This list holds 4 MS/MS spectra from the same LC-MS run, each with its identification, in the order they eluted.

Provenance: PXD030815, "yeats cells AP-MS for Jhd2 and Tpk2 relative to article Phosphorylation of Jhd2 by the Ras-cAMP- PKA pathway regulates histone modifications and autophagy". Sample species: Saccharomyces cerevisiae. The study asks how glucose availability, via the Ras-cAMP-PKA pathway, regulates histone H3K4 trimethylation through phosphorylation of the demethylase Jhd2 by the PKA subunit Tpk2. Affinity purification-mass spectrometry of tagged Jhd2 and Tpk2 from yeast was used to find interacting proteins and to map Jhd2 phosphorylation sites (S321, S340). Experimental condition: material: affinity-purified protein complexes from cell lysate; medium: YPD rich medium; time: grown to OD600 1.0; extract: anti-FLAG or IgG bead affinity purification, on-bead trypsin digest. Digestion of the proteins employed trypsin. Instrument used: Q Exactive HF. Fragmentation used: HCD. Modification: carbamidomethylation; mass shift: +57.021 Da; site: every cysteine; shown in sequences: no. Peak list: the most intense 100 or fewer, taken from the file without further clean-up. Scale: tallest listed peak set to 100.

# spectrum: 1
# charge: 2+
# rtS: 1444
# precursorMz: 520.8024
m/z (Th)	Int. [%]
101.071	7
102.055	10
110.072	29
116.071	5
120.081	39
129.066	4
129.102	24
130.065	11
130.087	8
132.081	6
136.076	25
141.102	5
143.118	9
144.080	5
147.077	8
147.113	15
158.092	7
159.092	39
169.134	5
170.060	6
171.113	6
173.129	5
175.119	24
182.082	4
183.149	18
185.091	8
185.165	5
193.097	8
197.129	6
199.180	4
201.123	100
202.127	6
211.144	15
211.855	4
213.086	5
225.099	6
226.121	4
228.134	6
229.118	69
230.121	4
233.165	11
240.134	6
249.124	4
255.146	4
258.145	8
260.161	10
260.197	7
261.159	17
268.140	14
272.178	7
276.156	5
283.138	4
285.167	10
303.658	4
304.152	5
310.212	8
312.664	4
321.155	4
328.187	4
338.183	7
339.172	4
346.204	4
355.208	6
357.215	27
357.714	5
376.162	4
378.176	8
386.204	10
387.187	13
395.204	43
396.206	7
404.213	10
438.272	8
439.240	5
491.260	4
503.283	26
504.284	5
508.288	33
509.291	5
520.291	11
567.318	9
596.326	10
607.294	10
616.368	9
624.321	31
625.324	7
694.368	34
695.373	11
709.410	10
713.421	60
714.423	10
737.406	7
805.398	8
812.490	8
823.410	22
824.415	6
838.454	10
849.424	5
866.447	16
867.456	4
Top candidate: DIVPIVQEK (confidence 0.99)
PTMs: none
Theoretical neutral mass: 1039.5914 Da
Precursor mass error: -1.1 ppm
Protein's organism: Saccharomyces cerevisiae
Precursor neutral mass: 1039.590 Da
Assignments:
m/z 101.071: immonium Q
m/z 102.055: immonium E
m/z 129.102: y1-H2O+
m/z 130.087: y1-NH3+
m/z 147.113: y1+
m/z 201.123: a2+
m/z 202.127: a2+ M+1
m/z 229.118: b2+
m/z 230.121: b2+ M+1
m/z 258.145: y2-H2O+
m/z 276.156: y2+
m/z 310.212: int. IVP
m/z 328.187: b3+
m/z 357.215: y6++
m/z 357.714: y6++ M+1
m/z 386.204: y3-H2O+
m/z 387.187: y3-NH3+
m/z 404.213: y3+
m/z 438.272: int. PIVQ
m/z 503.283: y4+
m/z 504.284: y4+ M+1
m/z 567.318: int. PIVQE
m/z 616.368: y5+
m/z 713.421: y6+
m/z 714.423: y6+ M+1
m/z 812.490: y7+

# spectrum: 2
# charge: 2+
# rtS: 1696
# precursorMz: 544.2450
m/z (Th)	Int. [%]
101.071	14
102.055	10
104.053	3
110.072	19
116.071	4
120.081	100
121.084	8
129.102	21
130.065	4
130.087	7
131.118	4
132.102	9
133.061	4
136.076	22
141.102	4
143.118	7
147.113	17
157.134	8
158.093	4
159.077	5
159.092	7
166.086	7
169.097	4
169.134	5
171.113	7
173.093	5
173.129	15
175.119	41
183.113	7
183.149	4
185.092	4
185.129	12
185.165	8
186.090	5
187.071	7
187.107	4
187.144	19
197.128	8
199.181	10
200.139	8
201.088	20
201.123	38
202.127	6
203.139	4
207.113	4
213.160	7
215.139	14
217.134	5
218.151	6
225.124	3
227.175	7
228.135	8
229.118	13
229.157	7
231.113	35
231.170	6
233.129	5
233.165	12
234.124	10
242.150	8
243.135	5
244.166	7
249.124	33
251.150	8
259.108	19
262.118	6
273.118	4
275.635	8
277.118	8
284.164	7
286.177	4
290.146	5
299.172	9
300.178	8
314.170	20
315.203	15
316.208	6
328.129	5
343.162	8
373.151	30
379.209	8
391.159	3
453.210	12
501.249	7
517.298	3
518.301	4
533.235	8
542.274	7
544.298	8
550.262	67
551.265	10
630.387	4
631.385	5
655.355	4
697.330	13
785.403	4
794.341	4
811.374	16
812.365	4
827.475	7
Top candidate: EFNFPYDR (confidence 0.99)
PTMs: none
Theoretical neutral mass: 1086.4771 Da
Precursor mass error: -1.5 ppm
Protein's organism: Saccharomyces cerevisiae
Precursor neutral mass: 1086.475 Da
Assignments:
m/z 102.055: a1+
m/z 120.081: immonium F
m/z 121.084: immonium F M+1
m/z 136.076: immonium Y
m/z 158.093: y1-NH3+
m/z 175.119: y1+
m/z 249.124: a2+
m/z 259.108: b2-H2O+
m/z 273.118: y2-NH3+
m/z 275.635: y4++
m/z 277.118: b2+
m/z 290.146: y2+
m/z 373.151: b3-H2O+
m/z 391.159: b3+
m/z 453.210: y3+
m/z 533.235: y4-NH3+
m/z 550.262: y4+
m/z 551.265: y4+ M+1
m/z 697.330: y5+
m/z 794.341: y6-NH3+
m/z 811.374: y6+

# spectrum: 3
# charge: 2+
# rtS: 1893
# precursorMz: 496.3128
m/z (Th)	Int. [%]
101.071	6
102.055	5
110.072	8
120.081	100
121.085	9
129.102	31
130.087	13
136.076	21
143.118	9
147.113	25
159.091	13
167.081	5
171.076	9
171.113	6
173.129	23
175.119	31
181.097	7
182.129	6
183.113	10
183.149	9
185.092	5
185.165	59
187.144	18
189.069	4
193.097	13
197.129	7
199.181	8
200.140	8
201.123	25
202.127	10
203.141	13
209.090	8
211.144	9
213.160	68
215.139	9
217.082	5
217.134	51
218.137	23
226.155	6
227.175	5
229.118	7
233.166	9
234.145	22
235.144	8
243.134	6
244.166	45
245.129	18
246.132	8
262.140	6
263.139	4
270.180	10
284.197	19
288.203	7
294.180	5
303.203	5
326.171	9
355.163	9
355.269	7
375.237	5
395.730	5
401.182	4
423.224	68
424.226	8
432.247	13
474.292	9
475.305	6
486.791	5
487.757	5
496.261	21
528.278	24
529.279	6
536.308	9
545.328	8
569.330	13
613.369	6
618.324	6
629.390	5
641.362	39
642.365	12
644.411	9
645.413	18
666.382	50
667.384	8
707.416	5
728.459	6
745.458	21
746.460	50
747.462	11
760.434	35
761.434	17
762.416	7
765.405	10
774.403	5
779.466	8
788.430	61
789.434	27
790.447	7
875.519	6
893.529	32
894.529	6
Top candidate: VLLPPIDPK (confidence 0.99)
PTMs: none
Theoretical neutral mass: 990.6114 Da
Precursor mass error: -0.3 ppm
Protein's organism: Saccharomyces cerevisiae
Precursor neutral mass: 990.611 Da
Assignments:
m/z 129.102: y1-H2O+
m/z 130.087: y1-NH3+
m/z 147.113: y1+
m/z 185.165: a2+
m/z 213.160: b2+
m/z 226.155: y2-H2O+
m/z 244.166: y2+
m/z 569.330: y5+
m/z 666.382: y6+
m/z 667.384: y6+ M+1
m/z 779.466: y7+
m/z 875.519: y8-NH3+

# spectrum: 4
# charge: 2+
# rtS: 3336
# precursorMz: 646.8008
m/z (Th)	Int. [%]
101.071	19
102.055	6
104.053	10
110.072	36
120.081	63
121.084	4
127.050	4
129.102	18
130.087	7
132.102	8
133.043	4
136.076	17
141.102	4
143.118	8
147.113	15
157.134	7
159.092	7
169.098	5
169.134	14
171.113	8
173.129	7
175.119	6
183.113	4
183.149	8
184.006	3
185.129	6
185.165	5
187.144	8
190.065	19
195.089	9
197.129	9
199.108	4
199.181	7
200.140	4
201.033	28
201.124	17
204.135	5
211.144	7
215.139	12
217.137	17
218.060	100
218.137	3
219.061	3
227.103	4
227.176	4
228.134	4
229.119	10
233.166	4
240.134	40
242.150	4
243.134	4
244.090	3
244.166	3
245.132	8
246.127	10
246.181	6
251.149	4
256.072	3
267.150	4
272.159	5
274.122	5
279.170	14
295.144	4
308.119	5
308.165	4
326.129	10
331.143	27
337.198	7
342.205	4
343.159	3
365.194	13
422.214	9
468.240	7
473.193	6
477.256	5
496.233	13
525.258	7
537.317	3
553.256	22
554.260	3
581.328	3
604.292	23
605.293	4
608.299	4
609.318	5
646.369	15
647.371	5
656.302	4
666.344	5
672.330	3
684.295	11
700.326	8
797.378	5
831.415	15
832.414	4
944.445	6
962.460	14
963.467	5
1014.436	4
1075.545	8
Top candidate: GCLMGGIHGMFL (confidence 0.99)
PTMs: only the fixed ones
Theoretical neutral mass: 1291.5876 Da
Precursor mass error: -0.4 ppm
Protein's organism: Saccharomyces cerevisiae
Precursor neutral mass: 1291.587 Da
Assignments:
m/z 104.053: immonium M
m/z 110.072: immonium H
m/z 120.081: immonium F
m/z 121.084: immonium F M+1
m/z 132.102: y1+
m/z 133.043: immonium C(cam)
m/z 190.065: a2+
m/z 218.060: b2+
m/z 219.061: b2+ M+1
m/z 228.134: int. GGI
m/z 279.170: y2+
m/z 326.129: int. HGM
m/z 331.143: b3+
m/z 365.194: int. GGIH
m/z 473.193: int. HGMF
m/z 604.292: y5+
m/z 605.293: y5+ M+1
m/z 831.415: y8+
m/z 832.414: y8+ M+1
m/z 962.460: y9+
m/z 963.467: y9+ M+1
m/z 1014.436: b10+
m/z 1075.545: y10+